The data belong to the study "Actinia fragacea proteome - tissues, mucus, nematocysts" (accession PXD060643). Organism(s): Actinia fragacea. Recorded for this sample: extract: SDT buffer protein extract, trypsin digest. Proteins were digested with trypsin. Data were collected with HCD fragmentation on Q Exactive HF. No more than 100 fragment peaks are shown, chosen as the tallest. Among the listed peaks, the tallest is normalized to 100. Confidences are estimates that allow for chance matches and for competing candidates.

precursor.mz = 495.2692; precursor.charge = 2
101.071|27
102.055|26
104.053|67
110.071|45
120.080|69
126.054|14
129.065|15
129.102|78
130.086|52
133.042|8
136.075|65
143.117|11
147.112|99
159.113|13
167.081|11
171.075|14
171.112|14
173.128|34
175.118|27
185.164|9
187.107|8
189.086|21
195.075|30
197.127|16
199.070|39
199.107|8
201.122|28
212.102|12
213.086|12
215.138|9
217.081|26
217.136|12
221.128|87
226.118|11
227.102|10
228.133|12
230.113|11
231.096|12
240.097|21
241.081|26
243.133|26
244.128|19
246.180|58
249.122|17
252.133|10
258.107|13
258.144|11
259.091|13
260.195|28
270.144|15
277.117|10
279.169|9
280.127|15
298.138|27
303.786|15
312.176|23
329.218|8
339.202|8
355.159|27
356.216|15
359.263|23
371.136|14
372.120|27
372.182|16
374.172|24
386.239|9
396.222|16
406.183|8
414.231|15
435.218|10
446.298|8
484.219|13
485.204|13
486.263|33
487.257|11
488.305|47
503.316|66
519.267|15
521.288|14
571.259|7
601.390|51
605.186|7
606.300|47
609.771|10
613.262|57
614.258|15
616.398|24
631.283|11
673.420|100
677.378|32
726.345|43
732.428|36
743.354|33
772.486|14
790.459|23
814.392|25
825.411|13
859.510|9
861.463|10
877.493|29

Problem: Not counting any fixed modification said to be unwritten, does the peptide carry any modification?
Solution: None to report.

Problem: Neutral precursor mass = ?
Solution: 988.524 Da [(m/z − 1.00728) × 2].

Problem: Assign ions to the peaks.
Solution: 147.112 is y1; 246.180 is y2; 359.263 is y3; 488.305 is y4; 601.390 is y5; 732.428 is y6; 861.463 is y7; 258.107 is b2; 129.102 is y1-H2O; 130.086 is y1-NH3; 240.097 is b2-H2O; 241.081 is b2-NH3; 371.136 is b3-H2O; 372.120 is b3-NH3; 484.219 is b4-H2O; 485.204 is b4-NH3; 613.262 is b5-H2O; 726.345 is b6-H2O; 825.411 is b7-H2O; 101.071 is a1; 230.113 is a2; 486.263 is precursor-H2O 2+; 356.216 is internal LEI; 374.172 is internal EML; 487.257 is internal MLEI; 102.055 is imm(E); 104.053 is imm(M)

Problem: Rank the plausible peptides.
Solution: QEMLEIVK [0.99]

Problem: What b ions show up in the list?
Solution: b2.

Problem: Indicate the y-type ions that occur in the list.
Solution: y1, y2, y3, y4, y5, y6 and y7.

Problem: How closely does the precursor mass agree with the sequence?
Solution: A theoretical m/z of 495.2704 puts the error at -2.5 ppm.

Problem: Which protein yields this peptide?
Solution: Neurocalcin homolog isoform X1 (LOC116305731, A0A6P8IWQ5, Actinia tenebrosa), residues 119 to 126.